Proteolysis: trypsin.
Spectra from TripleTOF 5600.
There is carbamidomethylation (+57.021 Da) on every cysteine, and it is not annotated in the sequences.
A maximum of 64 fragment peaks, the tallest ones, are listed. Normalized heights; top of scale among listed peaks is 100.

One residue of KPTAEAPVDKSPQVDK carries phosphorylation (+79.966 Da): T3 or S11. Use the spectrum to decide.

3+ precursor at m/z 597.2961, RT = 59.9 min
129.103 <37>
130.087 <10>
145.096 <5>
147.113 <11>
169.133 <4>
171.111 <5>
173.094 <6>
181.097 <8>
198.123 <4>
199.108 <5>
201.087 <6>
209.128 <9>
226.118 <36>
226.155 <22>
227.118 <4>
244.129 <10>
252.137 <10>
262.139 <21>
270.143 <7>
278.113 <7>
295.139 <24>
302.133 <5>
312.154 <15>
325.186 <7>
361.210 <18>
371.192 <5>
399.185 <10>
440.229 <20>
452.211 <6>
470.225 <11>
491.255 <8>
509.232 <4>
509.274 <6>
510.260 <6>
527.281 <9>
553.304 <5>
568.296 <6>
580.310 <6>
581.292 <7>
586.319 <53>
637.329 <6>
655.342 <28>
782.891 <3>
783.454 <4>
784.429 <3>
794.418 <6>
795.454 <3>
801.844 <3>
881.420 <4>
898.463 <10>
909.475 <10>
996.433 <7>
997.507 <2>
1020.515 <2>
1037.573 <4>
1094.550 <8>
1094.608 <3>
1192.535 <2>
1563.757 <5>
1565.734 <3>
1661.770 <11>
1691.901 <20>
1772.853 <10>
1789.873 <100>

On the basis of b5 at 527.281, b9 at 909.475 and y8 at 996.433, the site that fits is S11, not T3. The modification is placed on S11, which gives KPTAEAPVDKS(ph)PQVDK.

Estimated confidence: 99%
Explained peaks:
ion	m/z
y1-H2O	129.10
y1-NH3	130.09
y1	147.11
b2-NH3	209.13
b2	226.16
y2-H2O	244.13
y2	262.14
int. PTA	270.14
int. TAE	302.13
int. PVD	312.15
int. PQV	325.19
y3	361.21
int. PTAE	399.19
int. PTAEA	470.23
b5-H2O	509.27
b5-NH3	510.26
b5	527.28
b6-H2O	580.31
b6-NH3	581.29
y5	586.32
y6-H3PO4	655.34
y7	881.42
y8-H3PO4	898.46
b9	909.48
y8	996.43
b10	1037.57
y15	1661.77
p	1789.87